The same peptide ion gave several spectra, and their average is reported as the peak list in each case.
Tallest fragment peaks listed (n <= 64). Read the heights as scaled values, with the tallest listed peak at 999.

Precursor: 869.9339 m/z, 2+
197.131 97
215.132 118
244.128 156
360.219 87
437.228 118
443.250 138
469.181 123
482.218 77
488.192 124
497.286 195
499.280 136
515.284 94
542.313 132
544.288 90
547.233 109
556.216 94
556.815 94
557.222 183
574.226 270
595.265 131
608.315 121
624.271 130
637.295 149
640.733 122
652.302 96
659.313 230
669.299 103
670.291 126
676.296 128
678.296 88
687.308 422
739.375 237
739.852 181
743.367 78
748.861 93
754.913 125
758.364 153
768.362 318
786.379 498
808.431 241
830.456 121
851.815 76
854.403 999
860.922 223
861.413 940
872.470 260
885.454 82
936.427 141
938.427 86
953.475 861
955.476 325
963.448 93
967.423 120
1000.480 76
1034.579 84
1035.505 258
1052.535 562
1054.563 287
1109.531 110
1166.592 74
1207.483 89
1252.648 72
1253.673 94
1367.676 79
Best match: ELEDSLVVDNQHVNK (0.99)
PTMs: none | Calculated monoisotopic mass: 1737.8533 Da | Order not fixed by the main ion series: E1-L2, N10-H12, N14-K15
Peak identities:
854.403  y7+
861.413  precursor-NH3++
953.475  y8+
1052.535  y9+
786.379  b7+
687.308  b6+
768.362  b7-H2O+
574.226  b5+
1035.505  y9-NH3+
739.375  y6+
659.313  a6+
860.922  precursor-H2O++
739.852  b13++
244.128  y2-NH3+
469.181  b4-H2O+
608.315  y5-NH3+
669.299  b6-H2O+
556.216  b5-H2O+
748.861  y13++
360.219  y3+
885.454  b8+
1367.676  y12+
1000.480  b9+
1252.648  y11+

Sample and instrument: Sample species: Zea mays. The fragments were produced by CID.